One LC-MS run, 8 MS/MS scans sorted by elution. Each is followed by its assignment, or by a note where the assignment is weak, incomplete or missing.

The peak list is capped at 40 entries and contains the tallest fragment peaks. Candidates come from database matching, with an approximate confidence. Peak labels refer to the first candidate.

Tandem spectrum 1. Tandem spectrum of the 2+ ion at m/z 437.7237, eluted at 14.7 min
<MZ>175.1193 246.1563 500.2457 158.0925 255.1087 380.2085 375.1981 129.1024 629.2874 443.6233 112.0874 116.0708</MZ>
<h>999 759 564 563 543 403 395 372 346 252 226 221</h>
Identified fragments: 175.12 [y1 +R] | 246.16 [y2 +A] | 375.20 [y3 +E] | 380.21 [y6^2+ +RLD] | 500.25 [b4] | 629.29 [b5 +E] | 158.09 [y1-NH3] | 255.11 [b2-NH3] | 112.09 [immonium R-NH3]
Leading candidate: DRLDEAR
Match probability: 80%
Other contenders: anything else (20%)

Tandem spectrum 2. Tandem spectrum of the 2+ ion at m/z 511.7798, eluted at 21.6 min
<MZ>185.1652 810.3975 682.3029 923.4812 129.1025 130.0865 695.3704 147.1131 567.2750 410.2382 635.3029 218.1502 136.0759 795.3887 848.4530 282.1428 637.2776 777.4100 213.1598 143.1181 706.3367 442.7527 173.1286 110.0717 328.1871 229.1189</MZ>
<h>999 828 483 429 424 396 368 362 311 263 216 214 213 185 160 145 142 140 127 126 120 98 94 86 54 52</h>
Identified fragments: 147.11 [y1 +K] | 218.15 [y2 +A] | 695.37 [y7] | 810.40 [y8 +D] | 923.48 [y9 +L] | 213.16 [b2 +VL] | 328.19 [b3 +D] | 635.30 [b6 +AVD(+21.98)] | 706.34 [b7 +A] | 129.10 [y1-H2O] | 130.09 [y1-NH3] | 185.17 [a2] | 229.12 [internal LD]
Leading candidate: VLDAVDAVAK with a sodium ion in place of a proton (+21.982 Da) (unlocalised)
Match probability: 90%
Other contenders: none found

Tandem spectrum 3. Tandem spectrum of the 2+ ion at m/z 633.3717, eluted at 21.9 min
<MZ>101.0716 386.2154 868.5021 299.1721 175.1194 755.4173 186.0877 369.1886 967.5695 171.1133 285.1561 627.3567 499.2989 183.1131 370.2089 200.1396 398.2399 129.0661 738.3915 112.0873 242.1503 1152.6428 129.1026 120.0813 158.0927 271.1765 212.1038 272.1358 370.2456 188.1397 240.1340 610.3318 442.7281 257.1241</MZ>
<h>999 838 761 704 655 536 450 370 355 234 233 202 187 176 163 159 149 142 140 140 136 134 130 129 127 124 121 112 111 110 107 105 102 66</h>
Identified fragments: 175.12 [y1 +R] | 386.22 [y3 +PN] | 499.30 [y4 +I] | 627.36 [y5 +Q] | 755.42 [y6 +Q] | 868.50 [y7 +L] | 967.57 [y8 +V] | 1152.64 [y10 +GQ] | 171.11 [b2 +IG] | 299.17 [b3 +Q] | 398.24 [b4 +V] | 158.09 [y1-NH3] | 272.14 [y2-NH3] | 369.19 [y3-NH3] | 610.33 [y5-NH3] | 738.39 [y6-NH3] | 271.18 [a3] | 370.25 [a4] | 186.09 [internal GQ] | 212.10 [internal PN] | 242.15 [internal LQ] | 257.12 [internal QQ] | 285.16 [internal GQV] | 370.21 [internal LQQ] | 101.07 [immonium Q] | 112.09 [immonium R-NH3]
Leading candidate: IGQVLQQIPNR
Match probability: 99%
Other contenders: none found
Elemental formula: C55H96N18O16
Monoisotopic mass: 1264.7252 Da
Cleavage: one end was not made by the enzyme

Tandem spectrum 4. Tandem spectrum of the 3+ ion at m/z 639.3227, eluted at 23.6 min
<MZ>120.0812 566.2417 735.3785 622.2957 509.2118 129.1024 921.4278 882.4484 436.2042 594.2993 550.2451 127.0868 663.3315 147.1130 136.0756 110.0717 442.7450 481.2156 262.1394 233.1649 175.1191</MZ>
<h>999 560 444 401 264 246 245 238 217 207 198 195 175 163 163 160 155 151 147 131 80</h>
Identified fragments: 147.11 [y1 +K] | 262.14 [y2 +D] | 436.20 [y4 +SS] | 550.25 [y5 +N] | 663.33 [y6 +I] | 921.43 [y9 +GSN] | 509.21 [b5] | 622.30 [b6 +L] | 735.38 [b7 +I] | 882.45 [b8 +F] | 129.10 [y1-H2O] | 481.22 [a5] | 594.30 [a6] | 110.07 [immonium H] | 120.08 [immonium F]
Leading candidate: AADNHLIFIGSNINSSDK
Match probability: 99%
Other contenders: none found
Elemental formula: C82H130N24O29
Monoisotopic mass: 1914.9436 Da
Cleavage: one end was not made by the enzyme

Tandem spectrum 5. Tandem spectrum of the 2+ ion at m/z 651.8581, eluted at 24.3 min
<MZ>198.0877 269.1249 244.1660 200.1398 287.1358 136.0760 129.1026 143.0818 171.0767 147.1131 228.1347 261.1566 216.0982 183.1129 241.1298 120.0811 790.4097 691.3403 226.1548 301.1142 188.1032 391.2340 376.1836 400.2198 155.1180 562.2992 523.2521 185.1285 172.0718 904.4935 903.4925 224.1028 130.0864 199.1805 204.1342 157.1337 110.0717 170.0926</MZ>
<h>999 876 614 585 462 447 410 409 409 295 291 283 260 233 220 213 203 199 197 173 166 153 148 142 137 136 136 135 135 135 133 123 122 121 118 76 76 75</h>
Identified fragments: 147.11 [y1 +K] | 244.17 [y2 +P] | 391.23 [y3 +F] | 562.30 [y5 +GN] | 691.34 [y6 +E] | 790.41 [y7 +V] | 903.49 [y8 +L] | 216.10 [b2 +(+57.02)-GT] | 287.14 [b3 +A] | 400.22 [b4 +I] | 129.10 [y1-H2O] | 130.09 [y1-NH3] | 226.15 [y2-H2O] | 198.09 [b2-H2O] | 269.12 [b3-H2O] | 188.10 [a2] | 157.13 [internal AI-CO] | 172.07 [internal GN] | 185.13 [internal AI] | 301.11 [internal EGN] | 120.08 [immonium F] | 904.49 [y8 isotope]
Leading candidate: (+57.02)-GTAILVEGNFPK
Match probability: 75%
Other contenders: anything else (25%)

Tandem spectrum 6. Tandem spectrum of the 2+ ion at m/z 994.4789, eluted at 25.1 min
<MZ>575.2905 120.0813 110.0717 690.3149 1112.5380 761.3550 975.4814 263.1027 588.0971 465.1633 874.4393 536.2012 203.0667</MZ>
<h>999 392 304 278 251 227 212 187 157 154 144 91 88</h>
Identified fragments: 575.29 [y6] | 690.31 [y7 +N(+0.98)] | 761.36 [y8 +A] | 874.44 [y9 +L] | 975.48 [y10 +T] | 1112.54 [y11 +H] | 203.07 [b2 +SD] | 465.16 [b4 +FD] | 536.20 [b5 +A] | 263.10 [internal DF] | 110.07 [immonium H] | 120.08 [immonium F]
Leading candidate: SDFDALNIHTLAN(+0.98)GGTQGR
Match probability: 99%
Other contenders: none found
Elemental formula: C83H130N26O31
Monoisotopic mass: 1986.9395 Da

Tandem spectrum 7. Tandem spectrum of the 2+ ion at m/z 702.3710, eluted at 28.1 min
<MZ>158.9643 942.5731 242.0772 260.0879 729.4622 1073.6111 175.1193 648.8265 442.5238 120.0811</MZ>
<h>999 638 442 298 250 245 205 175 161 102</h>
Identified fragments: 175.12 [y1 +R] | 729.46 [y6] | 942.57 [y9 +GGV] | 1073.61 [y10 +M] | 260.09 [b3 +GSD] | 242.08 [b3-H2O]
Leading candidate: GSDAMGGVINIITR
Match probability: 90%
Other contenders: none found
Elemental formula: C58H102N18O20S
Monoisotopic mass: 1402.7238 Da
Cleavage: one end was not made by the enzyme

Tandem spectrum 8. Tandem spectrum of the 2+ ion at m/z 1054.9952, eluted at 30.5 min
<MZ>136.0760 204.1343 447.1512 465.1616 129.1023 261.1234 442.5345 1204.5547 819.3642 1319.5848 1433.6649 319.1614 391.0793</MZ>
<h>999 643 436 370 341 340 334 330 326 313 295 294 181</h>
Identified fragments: 204.13 [y2 +GK] | 819.36 [y7] | 1204.55 [y11] | 1319.58 [y12 +D] | 465.16 [b4] | 129.10 [y1-H2O] | 447.15 [b4-H2O] | 261.12 [internal PY] | 136.08 [immonium Y]
Leading candidate: EGYDVILDANTVPYFADGK and a sodium ion in place of a proton (+21.982 Da), position not fixed by the fragments
Match probability: 40%
Other contenders: anything else (60%)

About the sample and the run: Protease for the digest: trypsin. Instrument used: Q Exactive.